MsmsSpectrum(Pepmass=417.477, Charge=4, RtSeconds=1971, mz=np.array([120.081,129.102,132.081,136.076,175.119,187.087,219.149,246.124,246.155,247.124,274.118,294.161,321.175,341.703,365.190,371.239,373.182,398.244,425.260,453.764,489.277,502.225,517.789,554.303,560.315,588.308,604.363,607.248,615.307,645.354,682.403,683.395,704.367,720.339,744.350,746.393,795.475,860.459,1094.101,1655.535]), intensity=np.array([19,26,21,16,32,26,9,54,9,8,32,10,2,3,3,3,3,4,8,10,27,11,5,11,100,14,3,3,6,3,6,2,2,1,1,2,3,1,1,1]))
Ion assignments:
- 175.119: y1 +R
- 425.260: y3 +HL
- 554.303: y4 +E
- 682.403: y5 +K
- 341.703: y5^2
- 795.475: y6 +L
- 398.244: y6^2
- 373.182: b3 +SER
- 502.225: b4 +E
- 615.307: b5 +I
- 744.350: b6 +E
- 453.764: y7-NH3^2
- 517.789: y8-H2O^2
Best candidate: SEREIEQLKEHLR (0.99)
Formula: C70H119N23O24
Intensity explained: 20%
Backbone bonds with an ion: 9 of 12
Source protein: TRIO and F-actin-binding protein (Triobp, Q99KW3)
Location: 1984-1996
Species: Mus musculus
Residues the ladder does not order: S1-R3, H11-L12

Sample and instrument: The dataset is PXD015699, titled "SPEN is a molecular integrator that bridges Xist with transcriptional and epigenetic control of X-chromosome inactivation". The biological source of the sample is Mus musculus. Protein cleavage by trypsin. Setup: Q Exactive HF-X, HCD.